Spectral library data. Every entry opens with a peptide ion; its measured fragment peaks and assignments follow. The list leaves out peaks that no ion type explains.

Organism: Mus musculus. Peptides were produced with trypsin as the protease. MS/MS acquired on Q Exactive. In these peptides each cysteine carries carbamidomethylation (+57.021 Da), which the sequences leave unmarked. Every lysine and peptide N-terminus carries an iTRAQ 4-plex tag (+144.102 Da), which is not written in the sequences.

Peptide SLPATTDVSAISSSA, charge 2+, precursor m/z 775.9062
145.109 38 whole tag
159.076 18 y2-H2O
177.087 22 y2
232.140 19 b1
345.225 31 b2
486.220 18 internal PATTD
513.316 35 b4
596.354 19 b5-H2O
614.363 21 b5
697.400 12 b6-H2O
715.417 12 b6
812.429 9 b7-H2O
830.439 100 b7
929.506 17 b8
998.527 32 b9-H2O
1016.540 13 b9
1069.566 22 b10-H2O
1087.579 9 b10
Estimated confidence: near certain, 99%

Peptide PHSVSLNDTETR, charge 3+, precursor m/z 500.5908
110.071 74 immonium H
145.108 47 whole tag
158.092 24 y1-NH3
175.119 79 y1
181.108 25 b2-H2O++
190.114 12 b2++
224.625 15 b3-H2O++
233.630 30 b3++
259.140 17 y2-NH3
276.166 87 y2
283.164 10 b4++
317.675 45 b5-H2O++
326.681 24 b5++
351.227 13 a2
379.221 55 b2
405.209 23 y3
438.258 16 a3
448.242 59 b3-H2O
466.253 54 b3
488.249 9 y4-H2O
506.257 83 y4
537.327 14 a4
547.311 20 b4-H2O
565.322 28 b4
621.284 46 y5
634.343 100 b5-H2O
652.354 43 b5
718.301 33 y6-NH3
735.327 72 y6
848.411 12 y7
918.416 13 y8-NH3
935.445 16 y8
Estimated confidence: near certain, 99%

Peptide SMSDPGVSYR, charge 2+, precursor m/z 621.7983
112.087 1 immonium R-NH3
136.076 4 immonium Y
145.108 8 whole tag
155.082 3 internal PG
158.092 4 y1-NH3
175.119 16 y1
204.146 3 a1
223.108 3 internal SY-CO
232.141 8 b1
251.103 2 internal SY
254.150 3 internal PGV
321.156 3 y2-NH3
331.172 2 y6-NH3++
335.187 2 a2
338.182 6 y2
341.181 3 internal PGVS
363.181 4 b2
408.187 3 y3-NH3
422.219 2 a3
425.213 2 y3
432.203 4 b3-H2O
450.213 3 b3
547.231 3 b4-H2O
565.241 27 b4
581.300 2 y5
612.792 1 p-H2O++
660.348 3 y6-H2O
661.330 6 y6-NH3
678.357 100 y6
719.315 4 b6
880.416 2 y8
1011.459 3 y9
Estimated confidence: near certain, 99%

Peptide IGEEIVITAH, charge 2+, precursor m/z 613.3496
102.055 6 immonium E
110.071 72 immonium H
145.108 37 whole tag
156.077 100 y1
209.103 7 y2-H2O
227.114 21 y2
258.194 12 b1
287.219 10 a2
315.215 15 b2
328.162 14 y3
444.258 16 b3
545.305 6 a4
573.300 64 b4
658.390 14 a5
686.385 82 b5
785.453 58 b6
898.540 8 b7
981.579 9 b8-H2O
Estimated confidence: near certain, 99%

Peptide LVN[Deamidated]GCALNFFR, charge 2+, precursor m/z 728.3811
120.081 65 immonium F
145.108 63 whole tag
158.092 11 y1-NH3
175.119 43 y1
230.198 20 a1
258.193 48 b1
357.262 11 b2
451.244 11 y3-H2O
472.289 33 b3
501.315 11 a4
529.310 47 b4
689.339 8 b5
760.379 9 b6
984.471 100 y8
1082.470 10 y9-NH3
1099.499 56 y9
1198.565 33 y10
Estimated confidence: near certain, 99%